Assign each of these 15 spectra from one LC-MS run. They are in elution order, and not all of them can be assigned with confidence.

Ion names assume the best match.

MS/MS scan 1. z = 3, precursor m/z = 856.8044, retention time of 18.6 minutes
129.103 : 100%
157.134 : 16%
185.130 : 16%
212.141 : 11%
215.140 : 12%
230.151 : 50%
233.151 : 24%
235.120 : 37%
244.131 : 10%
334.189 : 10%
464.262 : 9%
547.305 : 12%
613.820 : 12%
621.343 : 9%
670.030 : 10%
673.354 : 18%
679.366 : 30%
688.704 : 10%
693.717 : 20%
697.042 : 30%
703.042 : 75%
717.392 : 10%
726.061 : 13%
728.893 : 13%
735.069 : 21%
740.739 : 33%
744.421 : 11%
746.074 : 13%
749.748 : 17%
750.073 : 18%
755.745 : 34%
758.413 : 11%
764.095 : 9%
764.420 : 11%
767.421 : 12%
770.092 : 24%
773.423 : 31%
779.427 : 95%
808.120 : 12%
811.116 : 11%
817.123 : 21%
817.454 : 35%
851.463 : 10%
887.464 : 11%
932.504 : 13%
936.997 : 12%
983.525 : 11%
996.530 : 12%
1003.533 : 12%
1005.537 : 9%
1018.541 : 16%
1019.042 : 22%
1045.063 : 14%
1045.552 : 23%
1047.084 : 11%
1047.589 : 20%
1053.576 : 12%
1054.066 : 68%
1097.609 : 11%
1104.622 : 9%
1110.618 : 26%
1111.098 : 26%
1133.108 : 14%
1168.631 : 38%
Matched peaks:
- y2 +IT, 233.151
- y20++, 1003.533
- b2 +TK, 230.151
- b4 +PH, 464.262
- b10, 1047.589
- b11 +G, 1104.622
- b12++ +H, 621.343
- b20++, 1047.084
- b21++ +T, 1097.609
- b22++ +A, 1133.108
- b23++ +A, 1168.631
- y2-H2O, 215.140
- b2-H2O, 212.141
What it could be:
#1 TKPHVNVGTIGHVDHGKTTLTAAIT 0.90
Mods: none | Chemical formula: C112H186N34O35 | Explained intensity: 17% | Bond coverage: 10 of 24 | Termini: one end was not made by the enzyme

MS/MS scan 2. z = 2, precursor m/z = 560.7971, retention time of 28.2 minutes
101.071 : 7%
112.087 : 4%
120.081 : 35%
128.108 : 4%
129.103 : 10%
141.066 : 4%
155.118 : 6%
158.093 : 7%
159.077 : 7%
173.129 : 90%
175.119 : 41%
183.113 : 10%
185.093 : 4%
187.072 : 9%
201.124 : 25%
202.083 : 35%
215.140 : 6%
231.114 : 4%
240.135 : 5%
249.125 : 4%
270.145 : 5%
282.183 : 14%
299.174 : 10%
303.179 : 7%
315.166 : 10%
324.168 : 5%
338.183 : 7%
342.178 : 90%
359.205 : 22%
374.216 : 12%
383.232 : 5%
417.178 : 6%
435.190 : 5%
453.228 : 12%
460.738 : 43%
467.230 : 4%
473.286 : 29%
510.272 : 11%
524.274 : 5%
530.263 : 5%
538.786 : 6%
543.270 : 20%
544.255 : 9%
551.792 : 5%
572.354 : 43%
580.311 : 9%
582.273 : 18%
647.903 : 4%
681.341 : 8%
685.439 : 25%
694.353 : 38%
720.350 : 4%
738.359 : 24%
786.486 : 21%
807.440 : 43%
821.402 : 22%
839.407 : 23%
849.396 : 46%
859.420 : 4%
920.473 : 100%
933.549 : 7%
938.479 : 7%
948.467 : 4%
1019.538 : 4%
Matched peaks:
- y1 +R, 175.119
- y3 +MF, 453.228
- y4 +E, 582.273
- y5 +V, 681.341
- y6 +G, 738.359
- y7 +T(-h2o), 821.402
- y8 +V, 920.473
- y8++, 460.738
- y9 +V, 1019.538
- y9++, 510.272
- b2 +TV, 201.124
- b4 +VT(-h2o), 383.232
- y1-NH3, 158.093
- y6-H2O, 720.350
- b2-H2O, 183.113
- b3-H2O, 282.183
- a2, 173.129
- prec-H2O++, 551.792
- internal-T(-h2o)G, 141.066
- internal-VT(-h2o)G, 240.135
- imm(R-NH3), 112.087
- imm(F), 120.081
What it could be:
#1 TVVT(-h2o)GVEMFR 0.65

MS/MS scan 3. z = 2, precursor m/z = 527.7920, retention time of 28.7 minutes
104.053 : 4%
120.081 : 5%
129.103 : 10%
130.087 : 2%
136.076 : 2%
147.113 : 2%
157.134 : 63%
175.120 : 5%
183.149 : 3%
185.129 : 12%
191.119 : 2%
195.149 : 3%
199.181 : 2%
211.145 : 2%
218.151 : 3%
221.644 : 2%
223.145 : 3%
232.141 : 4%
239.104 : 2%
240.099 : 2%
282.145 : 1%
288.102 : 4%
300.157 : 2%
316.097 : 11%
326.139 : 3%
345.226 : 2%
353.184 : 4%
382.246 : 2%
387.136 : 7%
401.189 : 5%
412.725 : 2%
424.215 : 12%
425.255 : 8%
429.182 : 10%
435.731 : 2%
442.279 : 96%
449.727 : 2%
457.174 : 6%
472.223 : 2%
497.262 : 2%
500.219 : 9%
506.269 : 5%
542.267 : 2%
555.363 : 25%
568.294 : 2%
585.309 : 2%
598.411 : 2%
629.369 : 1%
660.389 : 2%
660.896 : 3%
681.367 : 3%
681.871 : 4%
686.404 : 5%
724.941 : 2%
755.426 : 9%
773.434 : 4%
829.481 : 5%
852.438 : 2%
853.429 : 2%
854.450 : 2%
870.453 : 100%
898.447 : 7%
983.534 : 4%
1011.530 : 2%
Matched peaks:
- y1 +R, 175.120
- y2 +G, 232.141
- y3 +I, 345.226
- y4 +P, 442.279
- y5 +I, 555.363
- y6 +M, 686.404
- y7 +S(-h2o), 755.426
- y8 +D, 870.453
- y8++, 435.731
- y9 +I, 983.534
- b2 +AI, 185.129
- b3 +D, 300.157
- b5 +S(-h2o)M, 500.219
- y4-NH3, 425.255
- y8-H2O, 852.438
- y8-NH3, 853.429
- b3-H2O, 282.145
- a2, 157.134
- a5, 472.223
- internal-IP-CO, 183.149
- internal-IP, 211.145
- internal-DS(-h2o)M, 316.097
- internal-IDS(-h2o)M, 429.182
- imm(M), 104.053
What it could be:
#1 AIDS(-h2o)MIPIGR 0.65
#2 AID(-h2o)SMIPIGR 0.25
Localization is not certain.

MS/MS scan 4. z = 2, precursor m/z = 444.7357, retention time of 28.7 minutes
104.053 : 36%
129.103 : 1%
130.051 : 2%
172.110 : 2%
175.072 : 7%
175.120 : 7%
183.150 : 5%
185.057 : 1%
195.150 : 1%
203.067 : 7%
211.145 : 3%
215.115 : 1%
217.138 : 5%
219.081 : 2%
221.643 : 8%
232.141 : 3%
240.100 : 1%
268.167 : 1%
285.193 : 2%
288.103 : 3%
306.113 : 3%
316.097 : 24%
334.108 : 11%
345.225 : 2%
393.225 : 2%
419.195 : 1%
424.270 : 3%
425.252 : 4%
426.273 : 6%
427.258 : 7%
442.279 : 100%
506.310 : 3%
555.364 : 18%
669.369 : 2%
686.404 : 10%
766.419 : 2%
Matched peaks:
- y1 +R, 175.120
- y2 +G, 232.141
- y3 +I, 345.225
- y4 +P, 442.279
- y4++, 221.643
- y5 +I, 555.364
- y6 +M, 686.404
- b2 +DS, 203.067
- b3 +M, 334.108
- y2-NH3, 215.115
- y4-H2O, 424.270
- y4-NH3, 425.252
- b2-H2O, 185.057
- b3-H2O, 316.097
- a2, 175.072
- a3, 306.113
- internal-IP-CO, 183.150
- internal-IP, 211.145
- internal-SM, 219.081
- internal-PIG, 268.167
- imm(M), 104.053
What it could be:
#1 DSMIPIGR 0.99
Mods: none | Chemical formula: C37H65N11O12S | Explained intensity: 87% | Bond coverage: 6 of 7 | Termini: one end was not made by the enzyme

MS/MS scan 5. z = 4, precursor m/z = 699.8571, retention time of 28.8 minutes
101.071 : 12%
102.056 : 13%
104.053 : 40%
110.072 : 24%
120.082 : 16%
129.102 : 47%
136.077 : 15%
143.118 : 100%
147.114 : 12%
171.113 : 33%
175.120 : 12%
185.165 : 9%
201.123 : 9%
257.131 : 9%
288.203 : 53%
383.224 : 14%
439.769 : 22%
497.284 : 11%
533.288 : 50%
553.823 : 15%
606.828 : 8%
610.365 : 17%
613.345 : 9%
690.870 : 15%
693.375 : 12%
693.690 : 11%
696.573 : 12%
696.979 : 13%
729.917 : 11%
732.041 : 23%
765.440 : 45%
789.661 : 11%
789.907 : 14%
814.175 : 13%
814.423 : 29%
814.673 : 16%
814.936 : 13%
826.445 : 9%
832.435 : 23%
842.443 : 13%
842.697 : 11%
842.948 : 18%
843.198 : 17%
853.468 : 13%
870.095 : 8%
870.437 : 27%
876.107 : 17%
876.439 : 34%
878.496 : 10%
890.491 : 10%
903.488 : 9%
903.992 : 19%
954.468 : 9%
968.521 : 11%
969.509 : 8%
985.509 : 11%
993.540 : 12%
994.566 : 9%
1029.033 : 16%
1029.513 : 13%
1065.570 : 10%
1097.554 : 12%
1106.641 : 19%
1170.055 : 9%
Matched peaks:
- y1 +R, 175.120
- y2 +L, 288.203
- y6, 765.440
- y6++, 383.224
- y7++ +L, 439.769
- y8 +D, 993.540
- y8++, 497.284
- y9 +L, 1106.641
- y9++, 553.823
- y10++ +I, 610.365
- y16++, 985.509
- y17++ +S, 1029.033
- y18++ +H, 1097.554
- y18+++, 732.041
- y21+++ +TTV, 832.435
- y22+++ +M, 876.107
- b2 +GL, 171.113
- y12-NH3++, 729.917
- a2, 143.118
- internal-TV, 201.123
- imm(Q), 101.071
- imm(M), 104.053
- imm(H), 110.072
- imm(Y), 136.077
- y22+++ M+1, 876.439
What it could be:
#1 GLMTTVHSYTN(deam)DQQILDLPHKDLR 0.50
#2 GLMTTVHSYTNDQQ(deam)ILDLPHKDLR 0.25
#3 GLMTTVHSYTNDQ(deam)QILDLPHKDLR 0.20
Localization is not certain.

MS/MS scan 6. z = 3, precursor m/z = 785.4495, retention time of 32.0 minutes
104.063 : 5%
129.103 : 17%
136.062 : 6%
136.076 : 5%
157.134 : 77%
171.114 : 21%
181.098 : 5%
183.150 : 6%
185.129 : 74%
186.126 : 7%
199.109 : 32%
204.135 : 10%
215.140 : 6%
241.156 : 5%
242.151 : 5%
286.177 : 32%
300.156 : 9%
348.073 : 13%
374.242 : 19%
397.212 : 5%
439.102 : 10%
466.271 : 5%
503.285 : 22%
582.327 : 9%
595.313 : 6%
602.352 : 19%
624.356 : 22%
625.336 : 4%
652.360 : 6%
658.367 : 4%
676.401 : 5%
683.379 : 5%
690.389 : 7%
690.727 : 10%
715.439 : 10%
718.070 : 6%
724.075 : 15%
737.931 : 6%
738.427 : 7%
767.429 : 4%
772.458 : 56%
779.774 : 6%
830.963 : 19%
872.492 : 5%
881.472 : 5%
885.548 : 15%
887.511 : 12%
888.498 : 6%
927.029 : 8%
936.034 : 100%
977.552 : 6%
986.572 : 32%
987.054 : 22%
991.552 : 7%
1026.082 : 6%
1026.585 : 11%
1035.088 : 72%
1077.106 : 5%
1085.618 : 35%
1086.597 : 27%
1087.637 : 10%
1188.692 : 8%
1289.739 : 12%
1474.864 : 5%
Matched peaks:
- y2 +GK, 204.135
- y4 +GL, 374.242
- y5 +E, 503.285
- y6 +V, 602.352
- y7 +L, 715.439
- y8 +G, 772.458
- y9 +I, 885.548
- y11 +TT, 1087.637
- y12 +T, 1188.692
- y13 +T, 1289.739
- y15 +GK, 1474.864
- y15++, 737.931
- y17++ +GE, 830.963
- y18++ +L, 887.511
- y19++ +P, 936.034
- y21++ +PT, 1035.088
- y21+++, 690.389
- y22++ +T, 1085.618
- y22+++, 724.075
- b2 +AI, 185.129
- b3 +T, 286.177
- y1-H2O, 129.103
- y2-H2O, 186.126
- y19-H2O++, 927.029
- y20-H2O++, 977.552
- y21-H2O++, 1026.082
- y22-NH3++, 1077.106
- b5-H2O, 466.271
- b7-H2O, 676.401
- a2, 157.134
- prec-NH3+++, 779.774
- internal-LG, 171.114
- internal-TP-H2O, 181.098
- internal-TP, 199.109
- internal-IT, 215.140
- internal-TPT, 300.156
- internal-TPTP, 397.212
- internal-PLGEGK, 582.327
- internal-PTPLGE, 595.313
- y21+++ M+1, 690.727
- y15++ M+1, 738.427
- y21-H2O++ M+1, 1026.585
What it could be:
#1 AITPTPLGEGKTTTTIGLVEGLGK 0.99
Mods: none | Chemical formula: C104H180N26O35 | Explained intensity: 80% | Bond coverage: 16 of 23 | Termini: one end was not made by the enzyme

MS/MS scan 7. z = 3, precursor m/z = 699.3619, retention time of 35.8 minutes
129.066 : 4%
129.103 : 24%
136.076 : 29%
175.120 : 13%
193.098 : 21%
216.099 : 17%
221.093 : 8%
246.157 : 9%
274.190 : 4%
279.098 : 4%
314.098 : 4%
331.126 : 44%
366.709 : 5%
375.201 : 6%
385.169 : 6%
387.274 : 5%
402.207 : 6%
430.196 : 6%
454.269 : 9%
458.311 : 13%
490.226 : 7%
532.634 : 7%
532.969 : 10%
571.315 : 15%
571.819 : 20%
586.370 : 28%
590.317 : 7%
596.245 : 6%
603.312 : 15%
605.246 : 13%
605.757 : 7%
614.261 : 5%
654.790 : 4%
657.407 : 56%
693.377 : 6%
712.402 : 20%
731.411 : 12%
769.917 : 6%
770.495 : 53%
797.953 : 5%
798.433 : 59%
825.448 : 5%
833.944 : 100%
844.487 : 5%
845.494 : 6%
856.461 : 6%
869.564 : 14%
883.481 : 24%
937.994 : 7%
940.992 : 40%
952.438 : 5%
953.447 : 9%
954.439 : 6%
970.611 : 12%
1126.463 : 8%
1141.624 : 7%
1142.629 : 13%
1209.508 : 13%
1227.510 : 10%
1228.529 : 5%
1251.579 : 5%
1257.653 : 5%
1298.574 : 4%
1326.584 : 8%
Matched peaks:
- y1 +R, 175.120
- y2 +V, 274.190
- y3 +I, 387.274
- y4 +A, 458.311
- y5 +Q, 586.370
- y6 +A, 657.407
- y7 +L, 770.495
- y8 +V, 869.564
- y9 +T, 970.611
- y15++, 769.917
- y16++ +G, 798.433
- y17++ +A, 833.944
- y18++ +V, 883.481
- y19++ +D, 940.992
- b2 +TN, 216.099
- b3 +D, 331.126
- b4 +V, 430.196
- b12, 1126.463
- b13 +T, 1227.510
- b14 +V, 1326.584
- b3-NH3, 314.098
- b13-H2O, 1209.508
- internal-AG, 129.066
What it could be:
#1 TNDVAGDGTTTATVLAQAIVR + a sodium ion in place of a proton (+21.982 Da) (site open) 0.90

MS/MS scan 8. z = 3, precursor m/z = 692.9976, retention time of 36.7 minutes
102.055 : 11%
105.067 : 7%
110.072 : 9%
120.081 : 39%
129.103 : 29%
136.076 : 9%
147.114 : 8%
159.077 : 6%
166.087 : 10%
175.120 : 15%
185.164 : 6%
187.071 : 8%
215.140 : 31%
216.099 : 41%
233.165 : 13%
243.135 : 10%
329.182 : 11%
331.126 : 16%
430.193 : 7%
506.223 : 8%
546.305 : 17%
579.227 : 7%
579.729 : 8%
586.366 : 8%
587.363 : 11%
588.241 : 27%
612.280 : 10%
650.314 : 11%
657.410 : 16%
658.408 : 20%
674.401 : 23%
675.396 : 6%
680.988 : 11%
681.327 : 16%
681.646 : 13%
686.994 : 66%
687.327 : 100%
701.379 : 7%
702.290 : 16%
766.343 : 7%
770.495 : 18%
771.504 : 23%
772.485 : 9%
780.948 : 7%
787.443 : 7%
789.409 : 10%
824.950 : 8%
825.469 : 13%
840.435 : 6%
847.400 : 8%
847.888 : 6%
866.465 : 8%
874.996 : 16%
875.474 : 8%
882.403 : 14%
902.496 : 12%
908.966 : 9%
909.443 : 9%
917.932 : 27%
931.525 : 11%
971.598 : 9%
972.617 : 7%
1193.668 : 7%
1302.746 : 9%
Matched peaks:
- y1 +R, 175.120
- y5, 546.305
- y6 +K, 674.401
- y7 +D, 789.409
- y8 +L, 902.496
- y16++, 882.403
- y17++ +A, 917.932
- b2 +EL, 243.135
- b14++, 766.343
- y6-NH3++, 329.182
- a1, 102.055
- a2, 215.140
- prec-H2O+++, 686.994
- prec-NH3+++, 687.327
- imm(F), 120.081
What it could be:
#1 ELAAFAQFGSDLDKATQAR with a calcium ion in place of two protons (+37.947 Da); the site is not settled 0.40

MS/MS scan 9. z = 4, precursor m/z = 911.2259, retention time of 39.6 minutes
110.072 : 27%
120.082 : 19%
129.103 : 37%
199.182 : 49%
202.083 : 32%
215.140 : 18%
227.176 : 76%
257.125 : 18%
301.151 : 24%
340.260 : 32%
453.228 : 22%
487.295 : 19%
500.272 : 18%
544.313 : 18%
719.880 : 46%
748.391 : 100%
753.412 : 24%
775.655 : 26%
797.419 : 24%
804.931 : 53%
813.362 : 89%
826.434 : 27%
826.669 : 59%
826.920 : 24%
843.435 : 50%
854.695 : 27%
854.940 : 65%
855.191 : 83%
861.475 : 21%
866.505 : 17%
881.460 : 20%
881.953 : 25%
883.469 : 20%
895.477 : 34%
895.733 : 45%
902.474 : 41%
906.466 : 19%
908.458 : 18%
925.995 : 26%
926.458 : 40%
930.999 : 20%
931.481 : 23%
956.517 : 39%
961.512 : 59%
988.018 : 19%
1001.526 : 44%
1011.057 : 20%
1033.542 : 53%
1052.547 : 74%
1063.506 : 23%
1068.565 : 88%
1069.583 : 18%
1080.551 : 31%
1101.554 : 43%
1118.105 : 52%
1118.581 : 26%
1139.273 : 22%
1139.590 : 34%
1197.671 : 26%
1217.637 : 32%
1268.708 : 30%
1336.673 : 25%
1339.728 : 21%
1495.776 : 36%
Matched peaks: no assignments
What it could be: not identified

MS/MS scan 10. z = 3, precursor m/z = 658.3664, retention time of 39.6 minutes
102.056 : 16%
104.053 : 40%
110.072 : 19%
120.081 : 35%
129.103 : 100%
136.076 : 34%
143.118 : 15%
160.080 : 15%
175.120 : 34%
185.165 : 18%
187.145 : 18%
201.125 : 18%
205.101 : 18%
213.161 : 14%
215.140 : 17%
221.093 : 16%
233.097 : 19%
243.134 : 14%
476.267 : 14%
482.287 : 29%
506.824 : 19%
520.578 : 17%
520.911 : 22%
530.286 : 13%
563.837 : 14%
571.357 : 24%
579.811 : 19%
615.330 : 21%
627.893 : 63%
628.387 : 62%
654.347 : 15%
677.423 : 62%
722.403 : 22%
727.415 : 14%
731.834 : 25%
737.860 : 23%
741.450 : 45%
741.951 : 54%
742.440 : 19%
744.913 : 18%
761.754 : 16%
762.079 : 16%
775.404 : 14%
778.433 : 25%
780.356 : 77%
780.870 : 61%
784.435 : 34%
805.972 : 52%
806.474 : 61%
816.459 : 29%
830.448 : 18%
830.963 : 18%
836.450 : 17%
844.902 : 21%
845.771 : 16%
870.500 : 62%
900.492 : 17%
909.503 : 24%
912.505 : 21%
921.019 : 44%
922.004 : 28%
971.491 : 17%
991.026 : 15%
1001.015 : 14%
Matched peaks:
- y1 +R, 175.120
- y10++, 506.824
- y12++ +IE, 627.893
- y13++ +V, 677.423
- y14++ +Q, 741.450
- y15++ +E, 805.972
- y16++ +E, 870.500
- y17++ +T, 921.019
- b2 +MT, 233.097
- y17-NH3++, 912.505
- a2, 205.101
- imm(E), 102.056
- imm(M), 104.053
- y14++ M+1, 741.951
- y15++ M+1, 806.474
What it could be:
#1 MTEEQVIEAAVAAVKRAR as its M+1 isotope 0.90
Mods: none | Chemical formula: C83H146N26O27S | Explained intensity: 34% | Bond coverage: 8 of 17

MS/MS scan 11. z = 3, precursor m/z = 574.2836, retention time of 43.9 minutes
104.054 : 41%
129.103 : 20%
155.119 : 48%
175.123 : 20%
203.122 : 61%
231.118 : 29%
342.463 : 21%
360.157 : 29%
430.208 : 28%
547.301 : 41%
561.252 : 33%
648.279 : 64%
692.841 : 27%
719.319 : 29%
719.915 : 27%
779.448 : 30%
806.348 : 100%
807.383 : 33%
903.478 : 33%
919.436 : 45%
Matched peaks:
- y4, 430.208
- y5 +M, 561.252
- y6 +S, 648.279
- y7 +A, 719.319
- y8 +S, 806.348
- y9 +L, 919.436
- b2 +VM, 231.118
- b3 +E, 360.157
- a2, 203.122
- imm(M), 104.054
What it could be:
#1 VMEISELLSASMGRES(-h2o) 0.50
#2 VMEISELLSASMGRE(-h2o)S 0.30
#3 VMELSELLSASMGRE(-h2o)S 0.05

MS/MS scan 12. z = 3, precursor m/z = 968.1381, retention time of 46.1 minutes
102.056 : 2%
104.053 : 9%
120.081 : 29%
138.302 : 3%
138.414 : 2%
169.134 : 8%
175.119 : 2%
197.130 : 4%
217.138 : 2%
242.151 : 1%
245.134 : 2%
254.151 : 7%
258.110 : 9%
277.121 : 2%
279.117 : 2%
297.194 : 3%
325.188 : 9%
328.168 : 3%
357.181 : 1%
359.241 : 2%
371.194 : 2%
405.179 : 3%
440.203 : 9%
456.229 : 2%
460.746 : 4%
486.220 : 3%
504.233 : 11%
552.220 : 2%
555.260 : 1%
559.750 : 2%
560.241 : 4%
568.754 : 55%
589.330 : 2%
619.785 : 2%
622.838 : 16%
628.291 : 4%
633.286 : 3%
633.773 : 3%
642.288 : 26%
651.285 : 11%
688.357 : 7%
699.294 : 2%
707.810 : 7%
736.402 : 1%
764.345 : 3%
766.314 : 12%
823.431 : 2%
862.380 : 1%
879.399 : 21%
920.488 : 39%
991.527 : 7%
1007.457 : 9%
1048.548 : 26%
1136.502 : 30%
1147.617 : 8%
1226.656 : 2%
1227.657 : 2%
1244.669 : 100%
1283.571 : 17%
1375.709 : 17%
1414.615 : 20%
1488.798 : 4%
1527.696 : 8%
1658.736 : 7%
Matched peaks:
- y1 +R, 175.119
- y3 +AL, 359.241
- y8, 920.488
- y8++, 460.746
- y9 +A, 991.527
- y10 +G, 1048.548
- y11 +V, 1147.617
- y12 +P, 1244.669
- y12++, 622.838
- y13 +M, 1375.709
- y13++, 688.357
- y14 +I, 1488.798
- b5, 552.220
- b6 +V, 651.285
- b7 +D, 766.314
- b8 +I, 879.399
- b8++, 440.203
- b9 +Q, 1007.457
- b9++, 504.233
- b10 +E, 1136.502
- b10++, 568.754
- b11 +F, 1283.571
- b11++, 642.288
- b12 +M, 1414.615
- b12++, 707.810
- b13 +I, 1527.696
- b13++, 764.345
- b14 +M, 1658.736
- y12-H2O, 1226.656
- b8-NH3, 862.380
- b10-H2O++, 559.750
- b10-NH3++, 560.241
- b11-NH3++, 633.773
- b12-NH3++, 699.294
- internal-PV-CO, 169.134
- internal-PV, 197.130
- internal-MI-CO, 217.138
- internal-IQ, 242.151
- internal-MI, 245.134
- internal-PVG, 254.151
- internal-QE, 258.110
- internal-EF, 277.121
- internal-FM, 279.117
- internal-PVGA, 325.188
- internal-MPV, 328.168
- internal-DIQ, 357.181
- internal-IQE, 371.194
- internal-QEF, 405.179
- internal-DIQE, 486.220
- internal-P(ox)SFAE(me)A, 633.286
- imm(E), 102.056
- imm(M), 104.053
- imm(F), 120.081
- y12-H2O M+1, 1227.657
What it could be:
#1 HADNNVDIQEFMIMPVGAP(ox)SFAE(me)ALR 0.40

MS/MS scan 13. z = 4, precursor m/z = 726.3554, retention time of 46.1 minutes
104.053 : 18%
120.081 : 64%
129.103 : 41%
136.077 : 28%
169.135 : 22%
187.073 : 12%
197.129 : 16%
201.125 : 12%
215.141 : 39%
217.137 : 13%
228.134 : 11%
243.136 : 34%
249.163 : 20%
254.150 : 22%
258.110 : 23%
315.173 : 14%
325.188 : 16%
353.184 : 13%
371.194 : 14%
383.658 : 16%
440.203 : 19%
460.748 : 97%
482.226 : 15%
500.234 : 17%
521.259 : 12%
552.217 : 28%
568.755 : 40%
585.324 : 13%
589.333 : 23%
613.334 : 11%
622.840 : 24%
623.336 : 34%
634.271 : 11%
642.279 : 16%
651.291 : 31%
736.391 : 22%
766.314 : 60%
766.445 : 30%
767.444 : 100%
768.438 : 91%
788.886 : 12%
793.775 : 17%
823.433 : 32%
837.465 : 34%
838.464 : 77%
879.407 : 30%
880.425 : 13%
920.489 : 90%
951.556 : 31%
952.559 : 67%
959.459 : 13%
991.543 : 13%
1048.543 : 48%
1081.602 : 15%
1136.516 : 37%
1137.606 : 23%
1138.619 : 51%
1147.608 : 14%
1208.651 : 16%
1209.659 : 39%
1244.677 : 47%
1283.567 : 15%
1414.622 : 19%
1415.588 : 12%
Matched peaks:
- b5, 552.217
- b6 +V, 651.291
- b7 +D, 766.314
- b7++, 383.658
- b8 +I, 879.407
- b8++, 440.203
- b10 +QE, 1136.516
- b10++, 568.755
- b11 +F, 1283.567
- b11++, 642.279
- b12 +M, 1414.622
- internal-VGA, 228.134
- internal-PVG, 254.150
- internal-PVGA, 325.188
- internal-IQE-H2O, 353.184
- internal-IQE, 371.194
- imm(M), 104.053
- imm(F), 120.081
What it could be:
#1 HADNNVDIQEFMIMPVGAPNFAEALR as its M+3 isotope 0.45
#2 HADNNVDIQEFMIMPVGAPN(deam)FAEALR as its M+2 isotope 0.20
A deamidated peptide is hard to tell from a heavier isotope of the unmodified one.

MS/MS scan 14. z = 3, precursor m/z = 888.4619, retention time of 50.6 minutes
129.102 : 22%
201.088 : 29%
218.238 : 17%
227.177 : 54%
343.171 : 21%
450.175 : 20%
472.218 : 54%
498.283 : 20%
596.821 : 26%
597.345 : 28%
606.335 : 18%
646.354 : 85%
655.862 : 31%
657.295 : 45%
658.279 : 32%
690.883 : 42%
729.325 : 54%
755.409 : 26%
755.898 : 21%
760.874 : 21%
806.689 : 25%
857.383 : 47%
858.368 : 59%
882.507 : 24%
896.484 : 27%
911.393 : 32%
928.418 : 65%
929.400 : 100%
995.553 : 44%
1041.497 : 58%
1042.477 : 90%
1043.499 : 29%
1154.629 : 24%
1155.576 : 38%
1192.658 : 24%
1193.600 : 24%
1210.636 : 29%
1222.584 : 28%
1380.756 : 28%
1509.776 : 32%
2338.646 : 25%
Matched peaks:
- y3 +E(-h2o)GR, 343.171
- y4 +E, 472.218
- y6 +AN, 657.295
- y8 +EA, 857.383
- y9 +A, 928.418
- y10 +L, 1041.497
- b2 +IL, 227.177
- b10, 896.484
- b11 +V, 995.553
- b13 +QS, 1210.636
- b15 +VA, 1380.756
- b16 +E, 1509.776
- y9-NH3, 911.393
- b13-NH3, 1193.600
What it could be:
#1 ILLAGEGGQGVQSVAEILAEAANEE(-h2o)GR 0.20
#2 ILLAGEGGQGVQSVAEIIAEAANEE(-h2o)GR 0.20
The I/L forms fit the peaks equally well.

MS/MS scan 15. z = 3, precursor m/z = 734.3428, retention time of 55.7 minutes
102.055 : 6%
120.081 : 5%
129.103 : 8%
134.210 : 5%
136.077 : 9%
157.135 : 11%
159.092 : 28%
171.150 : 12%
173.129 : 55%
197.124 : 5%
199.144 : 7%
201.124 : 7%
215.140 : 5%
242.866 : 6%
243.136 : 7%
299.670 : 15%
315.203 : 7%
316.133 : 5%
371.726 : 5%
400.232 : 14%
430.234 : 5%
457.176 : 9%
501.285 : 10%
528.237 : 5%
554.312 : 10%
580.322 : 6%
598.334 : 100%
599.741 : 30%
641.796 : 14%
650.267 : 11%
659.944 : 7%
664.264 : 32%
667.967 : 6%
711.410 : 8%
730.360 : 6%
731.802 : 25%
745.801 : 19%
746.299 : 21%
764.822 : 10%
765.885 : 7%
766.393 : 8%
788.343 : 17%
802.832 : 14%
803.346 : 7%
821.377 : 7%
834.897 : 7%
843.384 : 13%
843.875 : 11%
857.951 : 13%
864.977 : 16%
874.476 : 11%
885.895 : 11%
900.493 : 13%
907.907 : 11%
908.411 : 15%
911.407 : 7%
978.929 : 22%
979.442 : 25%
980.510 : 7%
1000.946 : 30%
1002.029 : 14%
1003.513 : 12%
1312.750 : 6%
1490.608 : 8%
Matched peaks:
- y3 +PQR, 400.232
- y4 +T, 501.285
- y5 +P, 598.334
- y5++, 299.670
- y6 +I, 711.410
- y7 +Y, 874.476
- y8 +E, 1003.513
- y14++, 843.384
- y15++ +E, 907.907
- y16++ +W, 1000.946
- b2 +SI, 201.124
- b12, 1490.608
- y5-H2O, 580.322
- a2, 173.129
- imm(E), 102.055
- imm(Y), 136.077
- imm(W), 159.092
- y15++ M+1, 908.411
What it could be:
#1 SIWELMDAVDEYIPTPQR and a potassium ion in place of a proton (+37.956 Da), position not fixed by the fragments 0.90

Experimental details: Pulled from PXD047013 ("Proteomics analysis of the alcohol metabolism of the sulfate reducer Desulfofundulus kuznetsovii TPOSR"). Species of origin: Desulfofundulus sp. TPOSR. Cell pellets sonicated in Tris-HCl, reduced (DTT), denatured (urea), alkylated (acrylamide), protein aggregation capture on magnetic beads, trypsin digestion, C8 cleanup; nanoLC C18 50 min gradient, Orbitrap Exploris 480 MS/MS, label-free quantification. Recorded for this sample: strain: TPOSR (DSM 110707); genome: GCF_011393055.1; material: cells; treatment: lactate (20 mM) as electron donor; time: mid-exponential phase. The digest was prepared with trypsin. How were the spectra acquired? On Orbitrap Exploris 480, using HCD.